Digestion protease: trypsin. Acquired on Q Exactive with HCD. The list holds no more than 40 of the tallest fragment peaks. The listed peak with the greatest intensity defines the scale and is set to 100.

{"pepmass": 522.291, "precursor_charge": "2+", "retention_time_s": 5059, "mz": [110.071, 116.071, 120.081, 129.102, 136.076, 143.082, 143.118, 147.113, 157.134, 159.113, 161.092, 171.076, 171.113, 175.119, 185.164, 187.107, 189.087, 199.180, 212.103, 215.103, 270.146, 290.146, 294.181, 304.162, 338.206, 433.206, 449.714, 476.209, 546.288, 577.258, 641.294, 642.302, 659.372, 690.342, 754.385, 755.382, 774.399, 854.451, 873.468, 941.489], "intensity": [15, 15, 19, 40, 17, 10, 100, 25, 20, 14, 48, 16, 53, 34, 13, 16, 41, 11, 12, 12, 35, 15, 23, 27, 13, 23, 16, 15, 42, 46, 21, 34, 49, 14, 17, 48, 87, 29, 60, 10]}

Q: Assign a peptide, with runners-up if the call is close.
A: GIVDLIEER
Est. probability: 0.99

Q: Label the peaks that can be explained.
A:
| m/z | ion |
|---|---|
| 143.118 | a2 |
| 171.113 | b2 |
| 175.119 | y1 |
| 187.107 | int(VD-CO) |
| 215.103 | int(VD) |
| 304.162 | y2 |
| 433.206 | y3 |
| 546.288 | y4 |
| 659.372 | y5 |
| 774.399 | y6 |
| 873.468 | y7 |